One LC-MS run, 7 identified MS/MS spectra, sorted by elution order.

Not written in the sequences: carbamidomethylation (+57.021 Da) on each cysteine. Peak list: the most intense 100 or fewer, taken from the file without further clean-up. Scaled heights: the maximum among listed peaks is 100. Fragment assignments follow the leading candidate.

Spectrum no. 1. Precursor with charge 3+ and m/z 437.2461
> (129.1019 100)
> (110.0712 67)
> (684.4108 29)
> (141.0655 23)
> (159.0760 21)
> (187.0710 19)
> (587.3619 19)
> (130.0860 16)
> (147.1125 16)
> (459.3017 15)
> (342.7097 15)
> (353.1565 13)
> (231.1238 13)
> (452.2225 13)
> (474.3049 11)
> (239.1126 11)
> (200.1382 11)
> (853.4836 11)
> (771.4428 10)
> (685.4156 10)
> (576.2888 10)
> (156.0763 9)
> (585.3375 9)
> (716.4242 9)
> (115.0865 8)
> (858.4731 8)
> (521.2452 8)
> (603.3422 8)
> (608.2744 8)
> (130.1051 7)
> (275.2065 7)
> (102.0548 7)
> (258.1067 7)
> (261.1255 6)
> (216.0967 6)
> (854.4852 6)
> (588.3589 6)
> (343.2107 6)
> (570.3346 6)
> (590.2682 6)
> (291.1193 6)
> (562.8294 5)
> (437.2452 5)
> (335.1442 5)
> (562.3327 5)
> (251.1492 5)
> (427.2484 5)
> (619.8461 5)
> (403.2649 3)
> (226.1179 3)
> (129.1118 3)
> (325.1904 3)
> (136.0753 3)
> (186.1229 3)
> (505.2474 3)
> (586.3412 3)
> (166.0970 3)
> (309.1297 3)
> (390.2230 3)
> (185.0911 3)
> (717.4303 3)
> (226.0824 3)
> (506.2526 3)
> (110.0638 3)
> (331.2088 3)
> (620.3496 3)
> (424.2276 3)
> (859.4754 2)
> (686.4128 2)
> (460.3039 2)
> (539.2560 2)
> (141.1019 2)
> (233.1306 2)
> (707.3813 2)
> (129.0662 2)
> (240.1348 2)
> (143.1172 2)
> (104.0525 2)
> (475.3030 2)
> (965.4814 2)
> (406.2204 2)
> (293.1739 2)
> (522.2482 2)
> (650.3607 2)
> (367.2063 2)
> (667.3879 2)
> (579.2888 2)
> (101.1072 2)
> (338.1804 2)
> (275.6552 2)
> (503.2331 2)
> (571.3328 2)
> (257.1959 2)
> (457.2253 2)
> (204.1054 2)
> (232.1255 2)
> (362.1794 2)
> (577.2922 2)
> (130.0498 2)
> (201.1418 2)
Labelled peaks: 101.11 (imm K), 102.05 (imm E), 110.07 (imm H), 129.10 (y1-H2O), 130.09 (y1-NH3), 147.11 (y1), 159.08 (a2), 187.07 (b2), 257.20 (y2-H2O), 258.11 (b3), 275.21 (y2), 293.17 (y6-H2O++), 403.26 (y4), 427.25 (y8++), 437.25 (precursor+++), 474.30 (y5), 562.33 (y11++), 562.83 (y11++ isotope), 576.29 (b6-H2O), 577.29 (b6-H2O isotope), 585.34 (y6-H2O), 586.34 (y6-H2O isotope), 603.34 (y6), 619.85 (y12++), 620.35 (y12++ isotope), 707.38 (b7), 716.42 (y7), 717.43 (y7 isotope), 853.48 (y8), 854.49 (y8 isotope)
Top hit: ADAAKHLEAGAKK (confident, 99%)

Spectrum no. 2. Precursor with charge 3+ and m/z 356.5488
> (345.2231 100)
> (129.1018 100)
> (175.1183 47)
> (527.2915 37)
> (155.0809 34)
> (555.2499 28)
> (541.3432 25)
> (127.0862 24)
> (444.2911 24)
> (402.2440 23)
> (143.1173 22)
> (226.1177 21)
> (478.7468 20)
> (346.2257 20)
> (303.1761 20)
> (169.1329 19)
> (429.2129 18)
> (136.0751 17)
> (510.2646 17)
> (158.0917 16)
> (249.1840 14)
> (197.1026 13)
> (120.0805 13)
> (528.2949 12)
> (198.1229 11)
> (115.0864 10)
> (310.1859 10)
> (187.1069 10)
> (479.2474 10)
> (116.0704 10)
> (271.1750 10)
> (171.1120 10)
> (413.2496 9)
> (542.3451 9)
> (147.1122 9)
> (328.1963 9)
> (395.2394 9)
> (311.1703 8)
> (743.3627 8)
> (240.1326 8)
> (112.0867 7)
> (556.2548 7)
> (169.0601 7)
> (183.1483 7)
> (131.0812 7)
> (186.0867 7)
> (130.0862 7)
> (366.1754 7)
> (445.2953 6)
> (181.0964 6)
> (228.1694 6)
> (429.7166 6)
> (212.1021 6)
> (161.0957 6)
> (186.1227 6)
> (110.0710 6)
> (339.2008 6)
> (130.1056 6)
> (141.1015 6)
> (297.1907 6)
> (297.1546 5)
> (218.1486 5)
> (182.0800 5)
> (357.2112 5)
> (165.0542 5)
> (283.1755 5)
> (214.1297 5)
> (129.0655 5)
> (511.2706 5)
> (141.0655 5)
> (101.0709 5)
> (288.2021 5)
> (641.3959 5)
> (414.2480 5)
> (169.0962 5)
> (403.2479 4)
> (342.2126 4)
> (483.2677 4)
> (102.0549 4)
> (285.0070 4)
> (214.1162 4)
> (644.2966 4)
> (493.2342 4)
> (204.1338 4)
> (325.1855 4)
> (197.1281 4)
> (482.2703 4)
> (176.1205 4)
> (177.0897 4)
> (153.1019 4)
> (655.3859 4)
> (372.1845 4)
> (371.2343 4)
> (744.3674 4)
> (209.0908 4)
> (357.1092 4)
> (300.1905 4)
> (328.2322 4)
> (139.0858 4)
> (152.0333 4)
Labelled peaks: 101.07 (imm Q), 112.09 (imm R-NH3), 158.09 (a2), 169.06 (b2-NH3), 175.12 (y1), 176.12 (y1 isotope), 186.09 (b2), 198.12 (b4-H2O++), 271.18 (y5++), 288.20 (y2), 297.15 (b3-NH3), 311.17 (int VNP), 328.20 (y6++), 342.21 (int KVN), 345.22 (y3), 346.23 (y3 isotope), 395.24 (b4-H2O), 413.25 (b4), 444.29 (y4), 445.30 (y4 isotope), 510.26 (b5-NH3), 511.27 (b5-NH3 isotope), 527.29 (b5), 528.29 (b5 isotope), 541.34 (y5), 542.35 (y5 isotope), 655.39 (y6)
Top hit: GQKVNPVGLR (confident, 99%)

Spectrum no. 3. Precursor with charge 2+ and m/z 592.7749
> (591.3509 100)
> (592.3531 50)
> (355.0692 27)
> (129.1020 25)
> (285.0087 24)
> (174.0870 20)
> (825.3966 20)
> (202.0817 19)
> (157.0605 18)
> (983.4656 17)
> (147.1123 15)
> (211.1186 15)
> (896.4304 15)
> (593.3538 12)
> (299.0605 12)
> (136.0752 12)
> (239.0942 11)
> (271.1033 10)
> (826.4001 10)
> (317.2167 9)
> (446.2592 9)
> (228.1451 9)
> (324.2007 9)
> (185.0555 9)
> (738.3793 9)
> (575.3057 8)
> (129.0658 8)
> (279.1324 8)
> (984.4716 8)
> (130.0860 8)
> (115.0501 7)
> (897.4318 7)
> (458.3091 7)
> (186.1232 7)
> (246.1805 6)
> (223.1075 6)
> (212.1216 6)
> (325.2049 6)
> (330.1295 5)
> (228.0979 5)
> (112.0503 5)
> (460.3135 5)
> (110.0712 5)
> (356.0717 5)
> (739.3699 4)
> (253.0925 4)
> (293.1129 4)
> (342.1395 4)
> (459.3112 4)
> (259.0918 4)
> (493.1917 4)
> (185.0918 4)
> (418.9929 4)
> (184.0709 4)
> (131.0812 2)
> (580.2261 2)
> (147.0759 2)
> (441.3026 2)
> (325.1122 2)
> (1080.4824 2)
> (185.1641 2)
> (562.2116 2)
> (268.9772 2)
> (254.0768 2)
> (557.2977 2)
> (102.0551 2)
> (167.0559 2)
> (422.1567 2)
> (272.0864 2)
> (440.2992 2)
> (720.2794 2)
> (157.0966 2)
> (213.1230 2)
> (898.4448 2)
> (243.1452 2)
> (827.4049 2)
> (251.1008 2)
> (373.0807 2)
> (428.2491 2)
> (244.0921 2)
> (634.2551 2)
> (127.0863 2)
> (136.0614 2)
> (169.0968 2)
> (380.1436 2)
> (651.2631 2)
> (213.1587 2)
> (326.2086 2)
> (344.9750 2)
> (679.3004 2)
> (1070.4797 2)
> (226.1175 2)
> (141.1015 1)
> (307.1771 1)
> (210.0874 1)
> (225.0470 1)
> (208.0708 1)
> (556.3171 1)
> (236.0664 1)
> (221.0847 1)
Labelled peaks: 102.06 (imm E), 129.10 (y1-H2O), 130.09 (y1-NH3), 136.08 (imm Y), 147.11 (y1), 174.09 (a2), 184.07 (b2-H2O), 185.06 (b2-NH3), 202.08 (b2), 246.18 (y2), 271.10 (b3-H2O), 272.09 (b3-NH3), 317.22 (y3), 330.13 (int EEA), 342.14 (b4-H2O), 380.14 (int SYE), 422.16 (int YEE), 428.25 (y4-H2O), 446.26 (y4), 493.19 (int YEEA), 575.31 (y5), 825.40 (y7), 826.40 (y7 isotope), 827.40 (y7 2nd isotope), 896.43 (y8), 897.43 (y8 isotope), 983.47 (y9), 984.47 (y9 isotope)
Top hit: NSSASYEEAVK (confident, 99%)

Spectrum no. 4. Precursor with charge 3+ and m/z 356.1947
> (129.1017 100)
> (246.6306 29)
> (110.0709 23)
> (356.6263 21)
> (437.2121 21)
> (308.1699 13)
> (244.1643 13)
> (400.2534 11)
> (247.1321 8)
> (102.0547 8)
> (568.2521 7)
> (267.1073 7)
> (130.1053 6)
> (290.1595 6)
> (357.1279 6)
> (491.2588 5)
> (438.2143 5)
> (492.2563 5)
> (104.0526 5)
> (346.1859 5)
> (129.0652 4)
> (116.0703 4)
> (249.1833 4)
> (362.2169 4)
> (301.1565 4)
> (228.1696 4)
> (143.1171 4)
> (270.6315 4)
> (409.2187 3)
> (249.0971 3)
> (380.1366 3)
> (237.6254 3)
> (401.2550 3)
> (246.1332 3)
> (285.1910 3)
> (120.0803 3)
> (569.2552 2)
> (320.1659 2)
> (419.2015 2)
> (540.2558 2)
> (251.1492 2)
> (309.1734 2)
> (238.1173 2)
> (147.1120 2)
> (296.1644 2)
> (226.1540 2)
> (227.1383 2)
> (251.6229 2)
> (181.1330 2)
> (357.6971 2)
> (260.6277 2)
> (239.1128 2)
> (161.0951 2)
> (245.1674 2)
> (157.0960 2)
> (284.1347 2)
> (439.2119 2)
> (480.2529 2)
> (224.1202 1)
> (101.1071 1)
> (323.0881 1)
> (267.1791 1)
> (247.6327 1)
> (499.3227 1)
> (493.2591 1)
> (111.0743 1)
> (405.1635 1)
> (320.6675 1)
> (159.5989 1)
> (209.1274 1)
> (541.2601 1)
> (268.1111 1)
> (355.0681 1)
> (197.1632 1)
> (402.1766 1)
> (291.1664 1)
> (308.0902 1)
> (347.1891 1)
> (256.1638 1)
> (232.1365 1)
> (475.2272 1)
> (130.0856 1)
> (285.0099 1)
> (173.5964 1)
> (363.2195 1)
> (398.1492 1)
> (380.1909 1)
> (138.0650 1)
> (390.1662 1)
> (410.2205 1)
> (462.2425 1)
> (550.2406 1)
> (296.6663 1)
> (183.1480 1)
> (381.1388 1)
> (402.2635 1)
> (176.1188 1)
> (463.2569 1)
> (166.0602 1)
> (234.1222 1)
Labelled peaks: 101.11 (imm K), 102.05 (imm E), 104.05 (imm M), 110.07 (imm H), 111.07 (imm H isotope), 116.07 (y1), 143.12 (a2), 226.15 (y2-H2O), 227.14 (y2-NH3), 244.16 (y2), 245.17 (y2 isotope), 256.16 (int VGV), 285.19 (int GVK), 290.16 (b3-H2O), 308.17 (b3), 309.17 (b3 isotope), 380.14 (int HEM-H2O), 380.19 (int LHE), 381.14 (int HEM-H2O isotope), 398.15 (int HEM), 400.25 (y4), 401.26 (y4 isotope), 409.22 (a4), 410.22 (a4 isotope), 419.20 (b4-H2O), 437.21 (b4), 438.21 (b4 isotope), 499.32 (y5), 540.26 (a5), 541.26 (a5 isotope), 550.24 (b5-H2O), 568.25 (b5), 569.26 (b5 isotope)
Top hit: GLHEMVGVKP (confident, 99%)

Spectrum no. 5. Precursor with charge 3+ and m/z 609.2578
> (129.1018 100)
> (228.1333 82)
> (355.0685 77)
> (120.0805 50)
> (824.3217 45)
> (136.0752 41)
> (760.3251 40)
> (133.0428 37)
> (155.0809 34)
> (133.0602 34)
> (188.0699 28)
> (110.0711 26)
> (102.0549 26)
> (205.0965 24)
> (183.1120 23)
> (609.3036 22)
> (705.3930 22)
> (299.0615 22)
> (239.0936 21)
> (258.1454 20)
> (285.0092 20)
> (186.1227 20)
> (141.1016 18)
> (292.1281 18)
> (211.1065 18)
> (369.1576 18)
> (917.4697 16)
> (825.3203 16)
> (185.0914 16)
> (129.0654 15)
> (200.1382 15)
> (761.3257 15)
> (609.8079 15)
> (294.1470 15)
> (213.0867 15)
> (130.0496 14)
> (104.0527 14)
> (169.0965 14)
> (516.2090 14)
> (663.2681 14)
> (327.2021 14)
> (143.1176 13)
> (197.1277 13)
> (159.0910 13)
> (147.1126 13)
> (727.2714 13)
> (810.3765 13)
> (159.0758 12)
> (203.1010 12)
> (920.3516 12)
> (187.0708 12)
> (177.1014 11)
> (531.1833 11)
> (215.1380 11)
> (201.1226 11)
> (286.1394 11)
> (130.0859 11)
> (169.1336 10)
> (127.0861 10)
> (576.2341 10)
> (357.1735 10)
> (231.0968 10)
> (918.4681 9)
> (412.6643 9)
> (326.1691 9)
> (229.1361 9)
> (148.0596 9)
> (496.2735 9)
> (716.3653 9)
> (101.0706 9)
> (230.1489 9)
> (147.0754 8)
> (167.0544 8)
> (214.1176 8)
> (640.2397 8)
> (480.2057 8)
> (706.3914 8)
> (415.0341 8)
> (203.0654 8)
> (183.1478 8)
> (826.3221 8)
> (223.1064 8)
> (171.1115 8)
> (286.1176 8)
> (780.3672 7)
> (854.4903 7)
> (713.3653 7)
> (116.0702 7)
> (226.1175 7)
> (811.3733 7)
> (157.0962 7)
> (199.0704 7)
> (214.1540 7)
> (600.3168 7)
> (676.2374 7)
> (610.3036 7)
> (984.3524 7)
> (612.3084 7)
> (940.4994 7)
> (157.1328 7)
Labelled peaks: 102.05 (imm E), 104.05 (imm M), 129.10 (y1-H2O), 130.09 (y1-NH3), 133.04 (imm C(cam)), 147.11 (y1), 200.14 (a2), 211.11 (b2-NH3), 228.13 (b2), 229.14 (b2 isotope), 230.15 (y2-CH4SO), 294.15 (y2), 327.20 (b3), 412.66 (y7++), 480.21 (y4), 612.31 (b6), 640.24 (y5), 713.37 (b7), 727.27 (y6), 760.33 (y7-CH4SO), 761.33 (y7-CH4SO isotope), 824.32 (y7), 825.32 (y7 isotope), 826.32 (y7 2nd isotope), 920.35 (y8-CH4SO), 984.35 (y8)
Top hit: LNVPGMTECPSCGEM[+15.9949]K (confident, 99%)

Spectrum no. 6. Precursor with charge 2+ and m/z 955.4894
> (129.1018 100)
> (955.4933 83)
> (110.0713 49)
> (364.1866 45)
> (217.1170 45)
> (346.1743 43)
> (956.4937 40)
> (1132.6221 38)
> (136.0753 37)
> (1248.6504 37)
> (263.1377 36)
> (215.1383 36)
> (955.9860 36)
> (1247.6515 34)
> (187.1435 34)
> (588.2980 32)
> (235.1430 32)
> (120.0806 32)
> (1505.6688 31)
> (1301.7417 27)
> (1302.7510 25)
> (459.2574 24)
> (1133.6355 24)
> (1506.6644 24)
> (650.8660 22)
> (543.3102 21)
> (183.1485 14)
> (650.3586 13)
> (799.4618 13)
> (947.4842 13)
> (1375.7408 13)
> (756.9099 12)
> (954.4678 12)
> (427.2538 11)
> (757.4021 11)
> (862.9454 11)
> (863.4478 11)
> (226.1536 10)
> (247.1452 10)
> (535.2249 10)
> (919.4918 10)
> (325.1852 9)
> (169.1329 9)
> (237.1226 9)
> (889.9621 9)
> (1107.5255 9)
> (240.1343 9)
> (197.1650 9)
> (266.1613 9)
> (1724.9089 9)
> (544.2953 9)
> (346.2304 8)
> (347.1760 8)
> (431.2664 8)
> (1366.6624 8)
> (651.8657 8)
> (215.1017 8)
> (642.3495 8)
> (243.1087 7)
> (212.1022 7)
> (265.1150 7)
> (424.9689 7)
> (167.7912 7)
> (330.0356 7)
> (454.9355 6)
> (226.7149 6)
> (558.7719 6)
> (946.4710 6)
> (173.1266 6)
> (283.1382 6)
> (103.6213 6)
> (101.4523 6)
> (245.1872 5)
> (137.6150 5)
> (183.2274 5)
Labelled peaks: 110.07 (imm H), 136.08 (imm Y), 283.14 (b3), 535.22 (b5), 544.30 (y5), 756.91 (y13++), 799.46 (y7), 862.95 (y15++), 863.45 (y15++ isotope), 889.96 (y16-NH3++), 946.47 (precursor-H2O++), 1132.62 (y10), 1247.65 (y11), 1248.65 (y11 isotope), 1366.66 (b12), 1375.74 (y12), 1724.91 (y15)
Top hit: NAPDHKDGYIRVPSILD (confident, 99%)

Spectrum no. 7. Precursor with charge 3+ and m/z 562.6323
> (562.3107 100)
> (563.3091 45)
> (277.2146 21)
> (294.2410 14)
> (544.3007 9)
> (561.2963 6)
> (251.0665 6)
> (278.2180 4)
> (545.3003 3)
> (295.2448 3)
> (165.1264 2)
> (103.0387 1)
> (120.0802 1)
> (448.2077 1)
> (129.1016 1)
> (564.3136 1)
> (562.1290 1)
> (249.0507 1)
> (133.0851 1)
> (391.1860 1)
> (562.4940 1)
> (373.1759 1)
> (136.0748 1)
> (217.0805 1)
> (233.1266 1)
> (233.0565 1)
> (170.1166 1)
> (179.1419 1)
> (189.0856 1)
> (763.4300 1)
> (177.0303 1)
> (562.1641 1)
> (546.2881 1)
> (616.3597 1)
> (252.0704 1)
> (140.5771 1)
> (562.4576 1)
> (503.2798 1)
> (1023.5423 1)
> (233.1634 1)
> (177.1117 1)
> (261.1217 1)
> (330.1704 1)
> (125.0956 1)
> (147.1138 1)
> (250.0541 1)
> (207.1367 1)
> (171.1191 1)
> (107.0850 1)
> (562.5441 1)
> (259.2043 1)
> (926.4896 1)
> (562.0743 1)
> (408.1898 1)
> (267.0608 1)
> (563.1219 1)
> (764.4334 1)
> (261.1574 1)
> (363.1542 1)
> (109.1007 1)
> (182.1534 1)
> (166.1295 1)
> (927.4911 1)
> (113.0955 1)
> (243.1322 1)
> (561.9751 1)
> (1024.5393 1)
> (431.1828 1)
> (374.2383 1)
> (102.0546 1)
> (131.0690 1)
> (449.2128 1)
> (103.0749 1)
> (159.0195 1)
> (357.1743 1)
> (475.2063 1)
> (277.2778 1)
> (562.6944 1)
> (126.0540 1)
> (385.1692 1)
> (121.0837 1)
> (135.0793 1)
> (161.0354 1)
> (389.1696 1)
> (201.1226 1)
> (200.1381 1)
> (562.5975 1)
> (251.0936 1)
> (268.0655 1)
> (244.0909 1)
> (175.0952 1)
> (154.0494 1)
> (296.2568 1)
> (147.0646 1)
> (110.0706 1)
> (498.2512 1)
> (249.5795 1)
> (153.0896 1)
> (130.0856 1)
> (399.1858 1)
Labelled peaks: 102.05 (imm E), 120.08 (imm F), 121.08 (imm F isotope), 129.10 (y1-H2O), 130.09 (y1-NH3), 136.07 (imm Y), 147.11 (y1), 189.09 (a2), 217.08 (b2), 374.24 (y3), 503.28 (y4), 616.36 (y5), 763.43 (y6), 764.43 (y6 isotope), 926.49 (y7), 927.49 (y7 isotope), 1023.54 (y8), 1024.54 (y8 isotope)
Top hit: SELFSVPYFIENLK (probable, 90%)

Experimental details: Species: Bacillus subtilis subsp. subtilis str. 168. Protease used: trypsin. Fragmentation used: HCD.